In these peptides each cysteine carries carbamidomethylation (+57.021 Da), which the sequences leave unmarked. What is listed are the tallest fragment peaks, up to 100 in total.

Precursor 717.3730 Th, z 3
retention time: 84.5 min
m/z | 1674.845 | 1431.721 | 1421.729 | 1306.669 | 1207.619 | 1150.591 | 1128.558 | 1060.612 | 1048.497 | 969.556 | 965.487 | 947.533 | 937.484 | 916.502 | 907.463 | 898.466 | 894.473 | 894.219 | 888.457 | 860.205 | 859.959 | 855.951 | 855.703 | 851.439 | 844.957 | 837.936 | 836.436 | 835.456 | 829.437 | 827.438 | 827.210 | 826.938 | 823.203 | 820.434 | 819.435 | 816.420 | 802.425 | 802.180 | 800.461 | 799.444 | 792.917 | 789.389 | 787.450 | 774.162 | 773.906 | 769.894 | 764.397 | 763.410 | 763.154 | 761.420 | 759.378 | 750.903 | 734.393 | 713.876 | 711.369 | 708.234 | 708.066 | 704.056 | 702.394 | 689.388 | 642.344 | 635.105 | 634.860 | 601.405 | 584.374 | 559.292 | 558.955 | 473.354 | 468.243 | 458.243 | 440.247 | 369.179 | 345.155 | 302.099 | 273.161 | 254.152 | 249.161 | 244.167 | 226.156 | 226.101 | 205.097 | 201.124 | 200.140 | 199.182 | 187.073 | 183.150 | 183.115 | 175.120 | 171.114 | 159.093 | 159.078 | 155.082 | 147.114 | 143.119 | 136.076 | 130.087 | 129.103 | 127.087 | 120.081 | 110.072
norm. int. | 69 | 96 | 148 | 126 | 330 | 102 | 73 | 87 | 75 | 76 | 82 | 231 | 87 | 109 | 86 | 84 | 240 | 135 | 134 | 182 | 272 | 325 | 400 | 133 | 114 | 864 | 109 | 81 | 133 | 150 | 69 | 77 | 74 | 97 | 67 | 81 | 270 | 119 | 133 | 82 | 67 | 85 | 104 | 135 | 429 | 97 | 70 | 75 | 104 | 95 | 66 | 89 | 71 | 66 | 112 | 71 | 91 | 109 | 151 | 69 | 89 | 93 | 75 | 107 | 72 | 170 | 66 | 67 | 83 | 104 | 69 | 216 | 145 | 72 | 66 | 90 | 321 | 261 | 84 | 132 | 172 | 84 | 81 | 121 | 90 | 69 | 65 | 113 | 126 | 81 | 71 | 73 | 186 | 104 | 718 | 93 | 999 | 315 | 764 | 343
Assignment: IGFGTPGVDVGSFEGKLNMPK (confident)
Mods: none
Elemental formula: C97H152N24O29S
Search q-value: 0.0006
From protein: Neuroblast differentiation-associated protein AHNAK (AHNAK, A0ABM5F573)
Species: Pogona vitticeps
Observed mass: 2149.097 Da
Explained peaks: [(120.081, "immonium F"), (129.103, "y1-H2O"), (130.087, "y1-NH3"), (143.119, "a2"), (147.114, "y1"), (171.114, "b2"), (226.156, "y2-H2O"), (244.167, "y2"), (254.152, "int(PGV)"), (369.179, "int(PGVD)"), (458.243, "b5-H2O"), (711.369, "y13++"), (787.450, "y7"), (789.389, "y15++"), (837.936, "y16++"), (888.457, "b18++"), (898.466, "y8-H2O"), (916.502, "y8"), (1150.591, "y10"), (1207.619, "y11"), (1306.669, "y12"), (1421.729, "y13"), (1674.845, "y16")]

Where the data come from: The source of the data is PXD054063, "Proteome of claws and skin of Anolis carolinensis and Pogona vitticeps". The study covers Anolis carolinensis and Pogona vitticeps. Digestion protease: trypsin. Spectra from Orbitrap Exploris 480, fragmentation method HCD.